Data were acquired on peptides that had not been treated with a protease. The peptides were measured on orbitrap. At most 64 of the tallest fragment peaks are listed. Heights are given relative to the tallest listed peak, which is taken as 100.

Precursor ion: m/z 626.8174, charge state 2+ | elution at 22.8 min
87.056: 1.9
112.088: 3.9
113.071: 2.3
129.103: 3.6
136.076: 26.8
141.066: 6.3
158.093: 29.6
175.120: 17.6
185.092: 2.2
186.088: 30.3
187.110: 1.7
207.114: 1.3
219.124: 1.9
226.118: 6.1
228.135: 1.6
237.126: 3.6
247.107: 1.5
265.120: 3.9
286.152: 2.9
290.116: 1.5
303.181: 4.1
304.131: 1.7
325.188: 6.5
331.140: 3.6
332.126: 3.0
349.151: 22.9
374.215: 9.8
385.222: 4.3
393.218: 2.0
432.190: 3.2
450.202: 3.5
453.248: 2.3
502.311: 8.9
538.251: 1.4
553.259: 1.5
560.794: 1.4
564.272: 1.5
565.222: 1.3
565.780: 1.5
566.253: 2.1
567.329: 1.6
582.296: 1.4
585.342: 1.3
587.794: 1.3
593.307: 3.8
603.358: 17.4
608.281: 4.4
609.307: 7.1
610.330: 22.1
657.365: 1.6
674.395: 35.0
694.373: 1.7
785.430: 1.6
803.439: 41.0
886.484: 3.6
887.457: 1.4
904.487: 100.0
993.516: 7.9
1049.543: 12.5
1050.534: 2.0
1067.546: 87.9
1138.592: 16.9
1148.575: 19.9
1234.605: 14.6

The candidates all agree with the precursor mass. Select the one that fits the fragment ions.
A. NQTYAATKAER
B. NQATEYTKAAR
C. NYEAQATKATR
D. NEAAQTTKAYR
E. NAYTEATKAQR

Candidate E. b and y ions matched: 2 for A, 2 for B, 2 for C, 2 for D and 13 for E.

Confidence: 99%
Assigned peaks: [(87.056, "a1"), (112.088, "imm. R-NH3"), (136.076, "imm. Y"), (158.093, "a2"), (175.120, "y1"), (186.088, "b2"), (237.126, "int(YT-CO)"), (247.107, "int(YT-H2O)"), (265.120, "int(YT)"), (286.152, "y2-NH3"), (303.181, "y2"), (331.140, "b3-H2O"), (332.126, "b3-NH3"), (349.151, "b3"), (374.215, "y3"), (393.218, "y7-H2O 2+"), (432.190, "b4-H2O"), (450.202, "b4"), (502.311, "y4"), (560.794, "y10-H2O 2+"), (585.342, "y5-H2O"), (603.358, "y5"), (657.365, "y6-NH3"), (674.395, "y6"), (785.430, "y7-H2O"), (803.439, "y7"), (886.484, "y8-H2O"), (887.457, "y8-NH3"), (904.487, "y8"), (1049.543, "y9-H2O"), (1050.534, "y9-NH3"), (1067.546, "y9"), (1138.592, "y10")]